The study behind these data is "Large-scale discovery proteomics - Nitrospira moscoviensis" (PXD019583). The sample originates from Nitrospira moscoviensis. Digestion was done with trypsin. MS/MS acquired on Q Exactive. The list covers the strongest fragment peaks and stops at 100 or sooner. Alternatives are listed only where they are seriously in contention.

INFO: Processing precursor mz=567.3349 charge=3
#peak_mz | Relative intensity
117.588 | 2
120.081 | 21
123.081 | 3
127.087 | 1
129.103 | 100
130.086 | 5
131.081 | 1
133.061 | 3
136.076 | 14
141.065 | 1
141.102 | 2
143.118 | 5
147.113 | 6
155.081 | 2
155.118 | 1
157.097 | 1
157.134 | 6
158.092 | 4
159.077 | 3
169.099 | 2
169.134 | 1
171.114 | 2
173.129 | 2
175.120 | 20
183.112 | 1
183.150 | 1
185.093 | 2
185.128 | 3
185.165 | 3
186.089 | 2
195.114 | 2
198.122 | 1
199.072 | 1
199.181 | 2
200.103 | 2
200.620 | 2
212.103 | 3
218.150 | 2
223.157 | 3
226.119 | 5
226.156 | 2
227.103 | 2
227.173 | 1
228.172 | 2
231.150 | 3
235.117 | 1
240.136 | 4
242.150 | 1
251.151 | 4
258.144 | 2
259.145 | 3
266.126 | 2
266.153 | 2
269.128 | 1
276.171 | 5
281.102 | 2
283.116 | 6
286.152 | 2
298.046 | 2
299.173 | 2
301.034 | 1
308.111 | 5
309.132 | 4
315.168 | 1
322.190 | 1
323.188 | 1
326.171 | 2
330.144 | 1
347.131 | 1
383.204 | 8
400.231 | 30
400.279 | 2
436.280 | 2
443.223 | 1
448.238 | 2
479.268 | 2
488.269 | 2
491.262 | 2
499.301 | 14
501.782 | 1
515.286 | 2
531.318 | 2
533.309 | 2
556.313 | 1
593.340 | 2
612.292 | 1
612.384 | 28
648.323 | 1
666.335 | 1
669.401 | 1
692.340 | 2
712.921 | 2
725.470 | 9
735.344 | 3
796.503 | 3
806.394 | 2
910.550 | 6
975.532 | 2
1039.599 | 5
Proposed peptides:
#1 FKGTVKENAILVPQR 0.99
Chemical formula: C77H130N22O21
Monoisotopic mass: 1698.9781 Da
Mass error: +2.8 ppm
Bond coverage: 10 of 14
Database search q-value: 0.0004
Taxon: Nitrospira moscoviensis
Fragment ions: 400.231 y3; 612.384 y5; 120.081 imm(F); 175.120 y1; 499.301 y4; 725.470 y6; 383.204 y3-NH3; 910.550 y8; 1039.599 y9; 276.171 b2; 240.136 int. GTV-H2O; 158.092 y1-NH3; 259.145 b2-NH3; 796.503 y7; 200.620 y3++; 488.269 b9++; 533.309 b5; 299.173 int. NAI; 712.921 y13++; 286.152 y2-NH3; 975.532 b9; 258.144 int. GTV; 479.268 b9-H2O++; 443.223 int. KENA